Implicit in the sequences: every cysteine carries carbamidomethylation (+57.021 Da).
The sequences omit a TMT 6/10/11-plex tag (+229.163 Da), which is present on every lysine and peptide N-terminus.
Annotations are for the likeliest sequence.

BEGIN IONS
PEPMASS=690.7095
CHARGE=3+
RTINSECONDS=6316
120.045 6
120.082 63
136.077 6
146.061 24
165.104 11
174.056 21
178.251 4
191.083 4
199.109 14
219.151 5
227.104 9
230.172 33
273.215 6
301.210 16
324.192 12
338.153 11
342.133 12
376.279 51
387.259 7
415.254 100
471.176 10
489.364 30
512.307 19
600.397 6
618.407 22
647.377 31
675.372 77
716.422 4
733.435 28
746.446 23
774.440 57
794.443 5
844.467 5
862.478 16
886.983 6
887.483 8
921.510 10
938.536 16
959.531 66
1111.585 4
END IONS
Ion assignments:
376.279: y1
489.364: y2
618.407: y3
733.435: y4
862.478: y5
959.531: y6
301.210: b1
415.254: b2
512.307: b3
675.372: b4
774.440: b5
921.510: b6
1111.585: b7
600.397: y3-H2O
844.467: y5-H2O
273.215: a1
387.259: a2
647.377: a4
746.446: a5
199.109: internal PE-CO
227.104: internal PE
338.153: internal FW[+3.9949]
342.133: internal PED
471.176: internal PEDE
120.082: immonium F
136.077: immonium Y
230.172: whole tag
Candidate sequences:
  ANPYVFW[+3.9949]PEDEIK [0.90]
Modifications: oxidation to kynurenine on W7
Formula: C92[13C]8H146N18[15N]2O27
Error: +9.2 ppm
Intensity explained: 85%
Cleavages seen: 12 of 12
Protein: Sulfite reductase, dissimilatory-type alpha subunit (Dhaf_0252, B8G0Q1)
Position in protein: 384-396
Protein's organism: Desulfitobacterium hafniense

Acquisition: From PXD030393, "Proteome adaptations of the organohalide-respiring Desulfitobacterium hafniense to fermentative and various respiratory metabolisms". The sample analysed here came from Desulfitobacterium hafniense DCB-2. The enzyme used for digestion was trypsin. Setup: Orbitrap Fusion Lumos, HCD.